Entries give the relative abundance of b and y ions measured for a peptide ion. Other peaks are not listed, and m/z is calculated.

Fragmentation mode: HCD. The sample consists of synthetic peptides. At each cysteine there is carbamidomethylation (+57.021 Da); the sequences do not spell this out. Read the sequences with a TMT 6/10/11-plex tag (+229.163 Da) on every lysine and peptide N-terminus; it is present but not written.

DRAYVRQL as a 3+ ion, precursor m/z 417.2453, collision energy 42
132.102 33 y(1)
251.153 89 b(2)(2+)
260.160 8 y(2)
286.671 36 b(3)(2+)
345.197 85 b(1)
368.203 100 b(4)(2+)
416.262 26 y(3)
417.737 56 b(5)(2+)
453.269 11 y(7)(2+)
495.788 31 b(6)(2+)
515.330 46 y(4)
572.335 4 b(3)
678.393 29 y(5)
735.399 12 b(4)
749.430 24 y(6)
834.467 11 b(5)

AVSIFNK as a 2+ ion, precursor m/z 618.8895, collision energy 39
301.207 100 b(1)
376.276 38 y(1)
400.276 59 b(2)
487.308 61 b(3)
490.319 35 y(2)
600.392 37 b(4)
637.387 50 y(3)
747.460 16 b(5)
750.471 14 y(4)
837.503 33 y(5)
861.503 9 b(6)
936.572 18 y(6)

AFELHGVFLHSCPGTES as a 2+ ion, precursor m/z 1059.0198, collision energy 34
301.207 14 b(1)
448.276 14 b(2)
490.214 100 y(5)
565.813 60 b(8)(2+)
577.318 49 b(3)
622.355 35 b(9)(2+)
650.245 28 y(6)
690.402 50 b(4)
690.885 43 b(10)(2+)
734.401 43 b(11)(2+)
814.416 53 b(12)(2+)
827.461 48 b(5)
874.336 28 y(8)
884.483 42 b(6)
891.453 19 b(14)(2+)
983.551 65 b(7)
1006.499 26 b(16)(2+)
1130.620 50 b(8)
1134.488 9 y(10)
1243.704 59 b(9)
1290.578 14 y(12)
1380.763 20 b(10)

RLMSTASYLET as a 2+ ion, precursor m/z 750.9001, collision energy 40
120.066 21 y(1)
249.108 2 y(2)
386.271 15 b(1)
409.741 18 b(5)(2+)
445.260 37 b(6)(2+)
488.776 100 b(7)(2+)
570.308 29 b(8)(2+)
626.850 9 b(9)(2+)
630.396 4 b(3)
691.371 4 b(10)(2+)
717.428 3 b(4)
818.476 8 b(5)
889.513 13 b(6)
976.545 59 b(7)
1139.608 23 b(8)

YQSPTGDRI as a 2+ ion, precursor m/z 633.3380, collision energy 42
132.102 5 y(1)
288.203 100 y(2)
329.680 1 y(6)(2+)
393.234 74 b(1)
403.230 3 y(3)
460.251 7 y(4)
521.292 89 b(2)
561.299 4 y(5)
567.791 19 b(8)(2+)
608.324 97 b(3)
658.352 24 y(6)
745.384 21 y(7)
806.425 15 b(5)
863.446 10 b(6)
873.442 16 y(8)
978.473 36 b(7)

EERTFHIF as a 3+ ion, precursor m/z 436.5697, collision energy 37
166.086 49 y(1)
279.170 12 y(2)
322.682 24 b(3)(2+)
359.213 46 b(1)
373.206 40 b(4)(2+)
410.727 12 y(6)(2+)
416.229 3 y(3)
446.740 60 b(5)(2+)
488.255 12 b(2)
515.269 100 b(6)(2+)
644.357 5 b(3)
745.404 5 b(4)
820.446 2 y(6)
892.473 33 b(5)

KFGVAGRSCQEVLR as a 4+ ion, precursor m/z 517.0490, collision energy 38
175.119 11 y(1)
288.203 2 y(2)
294.218 2 b(1)(2+)
387.271 3 y(3)
392.254 1 b(7)(3+)
396.263 2 b(3)(2+)
445.797 4 b(4)(2+)
481.315 3 b(5)(2+)
509.826 3 b(6)(2+)
516.314 3 y(4)
517.294 100 b(10)(3+)
560.308 11 b(11)(3+)
588.301 1 y(10)(2+)
593.331 4 b(12)(3+)
631.026 3 b(13)(3+)
644.373 2 y(5)
666.346 3 y(12)(2+)
739.880 3 y(13)(2+)
804.403 1 y(6)
839.959 2 b(11)(2+)
891.435 2 y(7)

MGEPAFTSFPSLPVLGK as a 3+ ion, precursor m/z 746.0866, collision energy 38
361.211 5 b(1)
371.755 8 y(5)(2+)
376.276 26 y(1)
418.232 2 b(2)
428.297 2 y(6)(2+)
433.297 49 y(2)
520.339 2 y(8)(2+)
546.381 52 y(3)
547.275 33 b(3)
644.328 2 b(4)
645.450 10 y(4)
715.365 61 b(5)
742.502 100 y(5)
855.586 3 y(6)
862.433 17 b(6)
942.619 3 y(7)
963.481 10 b(7)
1039.671 21 y(8)
1050.513 16 b(8)
1197.581 12 b(9)
1381.666 2 b(11)

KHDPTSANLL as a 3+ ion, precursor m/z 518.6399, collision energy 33
132.102 6 y(1)
245.186 5 y(2)
362.747 1 b(2)(2+)
420.261 27 b(3)(2+)
468.787 1 b(4)(2+)
519.311 19 b(5)(2+)
562.827 10 b(6)(2+)
598.345 23 b(7)(2+)
655.367 100 b(8)(2+)
711.909 9 b(9)(2+)
839.514 3 b(3)

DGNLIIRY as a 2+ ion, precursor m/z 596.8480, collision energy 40
182.081 9 y(1)
338.182 10 y(2)
345.197 28 b(1)
402.219 5 b(2)
451.266 7 y(3)
506.311 17 b(7)(2+)
516.262 61 b(3)
564.350 4 y(4)
629.346 100 b(4)
677.434 4 y(5)
742.430 57 b(5)
848.499 42 y(7)
855.514 12 b(6)